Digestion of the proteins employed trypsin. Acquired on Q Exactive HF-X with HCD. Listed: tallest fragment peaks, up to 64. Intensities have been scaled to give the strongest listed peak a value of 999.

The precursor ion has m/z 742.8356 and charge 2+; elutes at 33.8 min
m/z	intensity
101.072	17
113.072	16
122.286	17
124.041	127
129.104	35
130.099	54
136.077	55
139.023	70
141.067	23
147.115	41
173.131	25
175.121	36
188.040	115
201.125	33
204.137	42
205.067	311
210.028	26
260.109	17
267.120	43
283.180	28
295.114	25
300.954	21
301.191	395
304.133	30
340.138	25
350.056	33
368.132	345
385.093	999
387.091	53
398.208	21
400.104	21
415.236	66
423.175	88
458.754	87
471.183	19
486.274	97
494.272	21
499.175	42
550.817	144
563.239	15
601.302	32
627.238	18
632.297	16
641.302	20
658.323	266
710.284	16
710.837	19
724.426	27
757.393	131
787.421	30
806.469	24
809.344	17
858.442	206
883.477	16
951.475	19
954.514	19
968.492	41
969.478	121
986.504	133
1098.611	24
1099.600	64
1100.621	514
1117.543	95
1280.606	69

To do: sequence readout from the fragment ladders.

Since the precursor at m/z 742.8356 has charge 2+, its neutral mass is 1483.657 Da.

With water plus a proton (19.018) as the starting point, the y ladder from the C-terminus reads:
y1 147.115: +128.097 = K
y2 204.137: +57.022 = G
y3 301.191: +97.054 = P
y4 415.236: +114.045 = N
y5 486.274: +71.038 = A
y6 601.302: +115.028 = D
y7 658.323: +57.021 = G
y8 757.393: +99.070 = V
y9 858.442: +101.049 = T
y10 986.504: +128.062 = Q
y11 1117.543: +131.039 = M
y12 1280.606: +163.063 = Y
From the final y ion to the whole peptide (MH+): 204.06 = a gap (could be C + T, or G + M(+15.99), in either order)

From the N-terminus, the b series, with one proton (1.007) as its origin:
b2 205.067: +204.060 = a gap (could be C + T, or G + M(+15.99), in either order)
b3 368.132: +163.065 = Y
b4 499.175: +131.043 = M
b5 627.238: +128.063 = Q

From these steps alone: {204.060}YMQTVGDANPGK.

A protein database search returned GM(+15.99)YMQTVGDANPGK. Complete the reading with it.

204.060 Da is GM(+15.99), whose residues add up to 204.057.
Its calculated mass is 1483.644 Da, and the precursor gives 1483.657.

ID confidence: firm
Identified fragments:
101.072 → Q immonium
129.104 → y1-H2O
136.077 → Y immonium
141.067 → b2-CH4SO
147.115 → y1
173.131 → TV-CO internal
201.125 → TV internal
204.137 → y2
205.067 → b2
260.109 → MQ internal
267.120 → YM-CO internal
283.180 → y3-H2O
295.114 → YM internal
301.191 → y3
304.133 → b3-CH4SO
340.138 → a3
368.132 → b3
398.208 → y4-NH3
415.236 → y4
423.175 → YMQ internal
486.274 → y5
499.175 → b4
563.239 → b5-CH4SO
601.302 → y6
627.238 → b5
632.297 → y12-NH3 2+
641.302 → y7-NH3
658.323 → y7
710.837 → prec-CH4SO 2+
757.393 → y8
809.344 → b7-H2O
858.442 → y9
968.492 → y10-H2O
969.478 → y10-NH3
986.504 → y10
1117.543 → y11
1280.606 → y12